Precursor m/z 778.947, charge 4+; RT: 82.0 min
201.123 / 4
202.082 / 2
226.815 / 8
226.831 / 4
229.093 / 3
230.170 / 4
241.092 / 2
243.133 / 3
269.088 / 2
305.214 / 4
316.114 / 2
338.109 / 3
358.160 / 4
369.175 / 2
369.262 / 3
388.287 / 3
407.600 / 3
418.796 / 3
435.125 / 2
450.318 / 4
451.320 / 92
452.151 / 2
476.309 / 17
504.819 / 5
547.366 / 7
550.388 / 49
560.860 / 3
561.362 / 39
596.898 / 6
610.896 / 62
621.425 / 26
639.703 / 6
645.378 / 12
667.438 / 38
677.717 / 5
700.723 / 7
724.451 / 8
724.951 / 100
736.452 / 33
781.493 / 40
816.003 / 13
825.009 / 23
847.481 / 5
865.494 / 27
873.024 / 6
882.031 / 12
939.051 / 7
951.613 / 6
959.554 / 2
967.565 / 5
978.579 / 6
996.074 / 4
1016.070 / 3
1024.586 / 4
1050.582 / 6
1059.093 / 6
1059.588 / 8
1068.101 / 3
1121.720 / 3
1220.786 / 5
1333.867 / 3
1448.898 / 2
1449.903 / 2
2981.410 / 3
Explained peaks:
y1 451.320
y2 550.388
y3 621.425
y4 736.452
y5 865.494
y6 978.579
b1(2+) 369.262
b2(2+) 418.796
b3 951.613
b3(2+) 476.309
b4(2+) 504.819
b5 1121.720
b5(2+) 561.362
b6 1220.786
b6(2+) 610.896
b7 1333.867
b7(2+) 667.438
b8 1448.898
b8(2+) 724.951
b9(2+) 781.493
b10(2+) 825.009
b11(2+) 882.031
b12(2+) 939.051
b13(2+) 967.565
b14(2+) 996.074
b15(2+) 1024.586
b16(2+) 1068.101
y5-H2O 847.481
b10-H2O(2+) 816.003
b11-H2O(2+) 873.024
b15-NH3(2+) 1016.070
b16-H2O(2+) 1059.093
b16-NH3(2+) 1059.588
internal-LS 201.123
internal-SN 202.082
internal-NN 229.093
internal-LE 243.133
internal-EDA 316.114
internal-LED 358.160
whole tag 305.214
b8 13C 1449.903
Top candidate: [+304.2071]-K[+304.2071]VDGLVLDLSNNGGGSLEDAVK[+304.2071]
Probability correct: 0.99
Formula: C117[13C]21H233N29[15N]6O44 | Calculated monoisotopic mass: 3111.7597 Da | Intensity explained: 87% | Backbone bonds with an ion: 21 of 21 | Protein: Tail-specific protease (prc, Q6MP94) | Taxon: Bdellovibrio bacteriovorus | Observed mass: 3111.759 Da

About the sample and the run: The sample comes from Bdellovibrio bacteriovorus HD100. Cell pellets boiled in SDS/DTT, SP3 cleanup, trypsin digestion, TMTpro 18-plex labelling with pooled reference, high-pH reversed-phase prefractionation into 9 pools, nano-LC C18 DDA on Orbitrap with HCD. Sample details: strain: HD100 and K-12 MG1655; material: cell pellet; genotype: wild type; medium: Ca/HEPES buffer. Peptides were produced with trypsin as the protease. Spectrometer: Orbitrap Fusion Lumos.